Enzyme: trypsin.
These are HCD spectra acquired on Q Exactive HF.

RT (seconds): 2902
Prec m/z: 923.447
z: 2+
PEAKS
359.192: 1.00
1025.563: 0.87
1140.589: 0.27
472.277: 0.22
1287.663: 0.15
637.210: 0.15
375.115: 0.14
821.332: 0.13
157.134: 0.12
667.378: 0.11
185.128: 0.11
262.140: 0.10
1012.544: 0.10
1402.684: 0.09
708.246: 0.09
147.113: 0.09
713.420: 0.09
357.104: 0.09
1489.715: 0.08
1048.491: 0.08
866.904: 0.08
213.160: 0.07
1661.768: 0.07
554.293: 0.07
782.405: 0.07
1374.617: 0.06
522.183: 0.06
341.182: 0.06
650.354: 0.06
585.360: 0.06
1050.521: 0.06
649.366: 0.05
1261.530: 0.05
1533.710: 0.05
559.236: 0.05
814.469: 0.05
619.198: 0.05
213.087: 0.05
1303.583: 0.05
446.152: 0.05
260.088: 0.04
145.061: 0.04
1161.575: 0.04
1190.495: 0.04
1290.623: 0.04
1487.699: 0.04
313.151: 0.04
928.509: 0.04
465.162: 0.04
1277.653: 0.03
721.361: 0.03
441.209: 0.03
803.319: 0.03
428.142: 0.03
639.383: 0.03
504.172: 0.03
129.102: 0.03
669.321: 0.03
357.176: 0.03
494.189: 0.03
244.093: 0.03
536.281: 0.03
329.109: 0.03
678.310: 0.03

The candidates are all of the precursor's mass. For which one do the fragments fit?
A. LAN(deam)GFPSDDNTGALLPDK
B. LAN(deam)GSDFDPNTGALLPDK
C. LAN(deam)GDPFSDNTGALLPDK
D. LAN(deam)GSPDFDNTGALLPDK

LAN(deam)GSDFDPNTGALLPDK (B). Count of matched b and y ions: 17 for A, 23 for B, 18 for C and 18 for D.

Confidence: 0.98
Ions assigned:
147.113,y1
262.140,y2
359.192,y3
472.277,y4
585.360,y5
713.420,y7
814.469,y8
928.509,y9
1025.563,y10
1140.589,y11
1287.663,y12
1402.684,y13
1489.715,y14
1661.768,y16
866.904,y17++
185.128,b2
357.176,b4
559.236,b6
821.332,b8
1190.495,b12
1261.530,b13
1374.617,b14
1487.699,b15
129.102,y1-H2O
341.182,y3-H2O
803.319,b8-H2O
157.134,a2
145.061,internal-GS
213.087,internal-DP
244.093,internal-AN(deam)G
260.088,internal-N(deam)GS
313.151,internal-PNT
375.115,internal-N(deam)GSD
441.209,internal-PNTGA
465.162,internal-SDFD
554.293,internal-PNTGAL